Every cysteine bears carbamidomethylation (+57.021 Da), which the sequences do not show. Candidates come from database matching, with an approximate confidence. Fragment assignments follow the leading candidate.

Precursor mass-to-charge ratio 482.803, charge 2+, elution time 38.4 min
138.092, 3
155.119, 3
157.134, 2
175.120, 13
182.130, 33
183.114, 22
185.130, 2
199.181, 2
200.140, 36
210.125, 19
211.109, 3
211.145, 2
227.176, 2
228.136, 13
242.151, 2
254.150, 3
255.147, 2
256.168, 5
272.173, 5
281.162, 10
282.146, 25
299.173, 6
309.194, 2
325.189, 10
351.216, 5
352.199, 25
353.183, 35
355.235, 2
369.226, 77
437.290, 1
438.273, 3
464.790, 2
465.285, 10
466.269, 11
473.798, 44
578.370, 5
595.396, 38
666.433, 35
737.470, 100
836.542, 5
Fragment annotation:
- y1 +R, 175.120
- y2 +P, 272.173
- y3 +P, 369.226
- y5 +LL, 595.396
- y6 +A, 666.433
- y7 +A, 737.470
- y8 +V, 836.542
- b2 +QV, 228.136
- b3 +A, 299.173
- y2-NH3, 255.147
- y3-H2O, 351.216
- b2-H2O, 210.125
- b2-NH3, 211.109
- b3-H2O, 281.162
- b3-NH3, 282.146
- b4-H2O, 352.199
- b4-NH3, 353.183
- b5-H2O, 465.285
- b5-NH3, 466.269
- b6-H2O, 578.370
- a2, 200.140
- parent-H2O++, 473.798
- internal AL-CO, 157.134
- internal AL, 185.130
- internal LL-CO, 199.181
- internal LP, 211.145
- internal LL, 227.176
- internal VAA, 242.151
- internal AAL, 256.168
- internal VAAL, 355.235
Top candidate: QVAALLPPR
Match probability: 0.99
Elemental formula: C44H77N13O11 | Backbone bonds with an ion: 7 of 8 | Observed mass: 963.591 Da

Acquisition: The sample analysed here came from Homo sapiens. Cleavage enzyme: trypsin. Frag. method: HCD.